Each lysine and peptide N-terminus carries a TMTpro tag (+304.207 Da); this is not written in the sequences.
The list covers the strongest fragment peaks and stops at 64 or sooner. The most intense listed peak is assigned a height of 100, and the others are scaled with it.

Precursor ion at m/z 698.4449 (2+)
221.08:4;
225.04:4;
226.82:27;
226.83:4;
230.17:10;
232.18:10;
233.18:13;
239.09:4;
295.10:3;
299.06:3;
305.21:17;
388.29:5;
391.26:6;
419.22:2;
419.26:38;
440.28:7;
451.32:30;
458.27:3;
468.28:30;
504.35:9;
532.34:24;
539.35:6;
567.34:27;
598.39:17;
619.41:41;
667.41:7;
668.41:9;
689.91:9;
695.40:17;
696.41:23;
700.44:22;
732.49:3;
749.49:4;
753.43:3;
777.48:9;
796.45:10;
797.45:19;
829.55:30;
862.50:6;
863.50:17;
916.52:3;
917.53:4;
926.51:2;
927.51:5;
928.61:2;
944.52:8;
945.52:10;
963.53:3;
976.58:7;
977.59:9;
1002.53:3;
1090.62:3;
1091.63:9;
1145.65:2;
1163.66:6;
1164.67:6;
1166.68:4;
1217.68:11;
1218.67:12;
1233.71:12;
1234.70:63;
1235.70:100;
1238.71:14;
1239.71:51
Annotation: 451.32 is y1+ +K, 619.41 is y3+ +PA, 732.49 is y4+ +L, 829.55 is y5+ +P, 928.61 is y6+ +V, 468.28 is b1+ +Y, 567.34 is b2+ +V, 777.48 is b4+ +PL, 504.35 is y2-H2O+, 440.28 is a1+, 539.35 is a2+, 749.49 is a4+, 305.21 is cleaved tag
Putative peptide: YVPLPAK
Conf.: 98%
PTMs: only the fixed ones | Monoisotopic mass: 1394.8783 Da | Matched intensity: 24% | Taxon: Bdellovibrio bacteriovorus

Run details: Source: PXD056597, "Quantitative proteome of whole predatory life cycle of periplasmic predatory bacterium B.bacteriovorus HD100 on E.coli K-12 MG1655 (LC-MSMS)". Derived from Bdellovibrio bacteriovorus HD100. Sample conditions: strain: HD100 and K-12 MG1655; material: cell pellet; genotype: wild type; medium: Ca/HEPES buffer. Proteolytic enzyme: trypsin. Analysis was carried out on Orbitrap Fusion Lumos.